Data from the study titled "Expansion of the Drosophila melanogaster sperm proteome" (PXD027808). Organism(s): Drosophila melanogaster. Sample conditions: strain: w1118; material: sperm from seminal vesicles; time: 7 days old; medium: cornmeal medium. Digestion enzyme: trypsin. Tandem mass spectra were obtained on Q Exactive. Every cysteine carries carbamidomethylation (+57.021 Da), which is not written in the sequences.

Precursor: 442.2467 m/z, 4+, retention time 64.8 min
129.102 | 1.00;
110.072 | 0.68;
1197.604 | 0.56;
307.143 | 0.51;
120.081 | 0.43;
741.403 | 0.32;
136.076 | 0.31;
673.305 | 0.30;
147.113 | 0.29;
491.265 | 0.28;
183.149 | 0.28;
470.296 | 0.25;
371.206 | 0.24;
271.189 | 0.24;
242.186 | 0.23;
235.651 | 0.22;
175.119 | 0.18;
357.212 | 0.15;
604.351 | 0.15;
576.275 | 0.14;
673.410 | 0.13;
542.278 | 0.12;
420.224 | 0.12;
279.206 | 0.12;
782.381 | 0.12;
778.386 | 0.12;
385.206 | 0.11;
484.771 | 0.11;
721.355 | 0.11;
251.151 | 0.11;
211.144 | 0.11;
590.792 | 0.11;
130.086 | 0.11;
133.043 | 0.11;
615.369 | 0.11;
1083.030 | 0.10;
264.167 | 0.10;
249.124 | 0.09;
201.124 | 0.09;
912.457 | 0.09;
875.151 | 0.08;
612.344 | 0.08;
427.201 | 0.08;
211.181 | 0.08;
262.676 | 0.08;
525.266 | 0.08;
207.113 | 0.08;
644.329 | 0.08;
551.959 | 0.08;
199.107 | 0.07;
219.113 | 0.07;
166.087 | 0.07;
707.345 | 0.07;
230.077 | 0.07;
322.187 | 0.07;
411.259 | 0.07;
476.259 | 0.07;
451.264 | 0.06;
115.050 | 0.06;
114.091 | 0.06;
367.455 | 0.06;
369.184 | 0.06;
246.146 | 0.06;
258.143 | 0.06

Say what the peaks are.
mz,ion
147.113,y1 +K
307.143,y2 +C
420.224,y3 +I
491.265,y4 +A
604.351,y5 +L
741.403,y6 +H
371.206,y6^2
484.771,y8^2 +NL
542.278,y9^2 +D
1197.604,y11 +GG
242.186,b2 +IK
470.296,b4 +LD
235.651,b4^2
129.102,y1-18
130.086,y1-17
476.259,y8-17^2
590.792,y11-17^2
115.050,internal-GG
230.077,internal-DN
251.151,internal-LH
322.187,internal-HLA
357.212,internal-KLD
385.206,internal-LDVG
110.072,H immonium
133.043,C(cam) immonium

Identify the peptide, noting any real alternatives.
IKLDVGGDNLHLAICK - very strong, 99%

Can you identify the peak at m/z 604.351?
What appears at m/z 604.351 is y5, namely the last 5 residues (LAICK), charge 1+.

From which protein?
AT12204p (CG18130, Q6NPB8), residues 52 to 67; number of other genes with the same peptide: 1.

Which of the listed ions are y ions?
y1, y2, y3, y4, y5, y6, y8, y9 and y11.

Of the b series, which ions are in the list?
b2 and b4.